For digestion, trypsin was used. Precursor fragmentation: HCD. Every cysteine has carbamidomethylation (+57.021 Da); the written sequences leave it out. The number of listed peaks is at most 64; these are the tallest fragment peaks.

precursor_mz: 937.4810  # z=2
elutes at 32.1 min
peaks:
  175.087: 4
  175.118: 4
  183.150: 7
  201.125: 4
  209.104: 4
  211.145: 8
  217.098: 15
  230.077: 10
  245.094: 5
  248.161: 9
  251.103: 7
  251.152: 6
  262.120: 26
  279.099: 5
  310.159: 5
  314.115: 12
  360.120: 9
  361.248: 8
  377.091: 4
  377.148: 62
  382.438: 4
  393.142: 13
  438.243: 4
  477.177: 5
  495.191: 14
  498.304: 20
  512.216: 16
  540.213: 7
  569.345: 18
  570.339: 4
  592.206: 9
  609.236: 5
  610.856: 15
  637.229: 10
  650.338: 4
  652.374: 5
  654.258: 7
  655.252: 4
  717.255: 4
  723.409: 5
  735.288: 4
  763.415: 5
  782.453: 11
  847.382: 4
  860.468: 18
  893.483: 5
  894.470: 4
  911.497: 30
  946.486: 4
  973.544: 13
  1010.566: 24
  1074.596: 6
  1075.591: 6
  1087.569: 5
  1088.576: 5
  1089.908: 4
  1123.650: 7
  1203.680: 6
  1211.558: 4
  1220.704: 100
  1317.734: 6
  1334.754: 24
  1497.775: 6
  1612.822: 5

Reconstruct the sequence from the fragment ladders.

The precursor at m/z 937.4810, charge 2+, has a neutral mass of 1872.947 Da.

y series | from C-terminus | start H2O + H+ (19.018):
y2 248.161: +229.143 = a gap that could be K + T
y3 361.248: +113.087 = L/I
y4 498.304: +137.056 = H
y5 569.345: +71.041 = A
y7 782.453: +213.108 = a gap that could be G + R, or N + V
y8 911.497: +129.044 = E
y9 1010.566: +99.069 = V
y10 1123.650: +113.084 = L/I
y11 1220.704: +97.054 = P
y12 1334.754: +114.050 = N
MH+ - last y ion: 539.20 = residues not identified by this step

b ladder, read from the N-terminal end, beginning with a proton (1.007):
b2 262.120: +261.113 = a gap that could be F + N
b3 377.148: +115.028 = D
b4 540.213: +163.065 = Y
b5 654.258: +114.045 = N

These singly charged ions give only part of the sequence: [261.113]DYNPLVE[213.108]AHL[229.143]. L = Leu or Ile.

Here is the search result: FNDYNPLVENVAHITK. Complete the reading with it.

FN accounts for the 261.113 gap (calc. 261.111).
NV accounts for the 213.108 gap (calc. 213.111).
TK accounts for the 229.143 gap (calc. 229.143).
Its calculated mass is 1872.937 Da, and the precursor gives 1872.947.

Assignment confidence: 0.99
Peak annotations:
ion	m/z
internal PL-CO	183.150
internal AH	209.104
internal PL	211.145
internal ND	230.077
b2-NH3	245.094
y2	248.161
internal DY-CO	251.103
internal HI	251.152
b2	262.120
internal DY	279.099
b3-NH3	360.120
y3	361.248
b3	377.148
internal NDY	393.142
y4	498.304
a4	512.216
b4	540.213
y5	569.345
y11++	610.856
b5-NH3	637.229
b5	654.258
y7	782.453
y8-H2O	893.483
y8-NH3	894.470
y8	911.497
y9	1010.566
y10	1123.650
y11-NH3	1203.680
y11	1220.704
y12-NH3	1317.734
y12	1334.754
y14	1612.822